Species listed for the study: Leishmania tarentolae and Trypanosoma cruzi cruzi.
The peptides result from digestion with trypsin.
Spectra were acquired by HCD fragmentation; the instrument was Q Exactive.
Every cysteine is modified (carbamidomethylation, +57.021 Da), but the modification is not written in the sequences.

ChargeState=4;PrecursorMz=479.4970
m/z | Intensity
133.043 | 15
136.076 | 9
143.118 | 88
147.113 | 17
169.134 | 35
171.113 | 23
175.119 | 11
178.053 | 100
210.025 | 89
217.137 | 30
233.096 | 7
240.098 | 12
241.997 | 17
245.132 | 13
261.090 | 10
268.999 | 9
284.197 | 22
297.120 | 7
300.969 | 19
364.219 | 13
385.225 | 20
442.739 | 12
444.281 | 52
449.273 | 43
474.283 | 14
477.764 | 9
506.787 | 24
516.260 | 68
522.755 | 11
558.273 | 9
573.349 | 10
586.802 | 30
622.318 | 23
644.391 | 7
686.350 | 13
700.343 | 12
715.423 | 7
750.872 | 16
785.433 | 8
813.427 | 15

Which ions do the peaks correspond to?
147.113 -> y1 | 474.283 -> y4 | 364.219 -> y6²⁺ | 449.273 -> y8²⁺ | 506.787 -> y9²⁺ | 586.802 -> y10²⁺ | 622.318 -> y11²⁺ | 686.350 -> y12²⁺ | 750.872 -> y13²⁺ | 171.113 -> b2 | 284.197 -> b3 | 143.118 -> a2 | 133.043 -> immonium C(cam)

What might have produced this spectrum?
#1 GLLMEQACDGIPRGNRK: almost certain

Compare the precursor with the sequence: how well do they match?
Compared with the calculated m/z (479.4964), the error amounts to +1.3 ppm.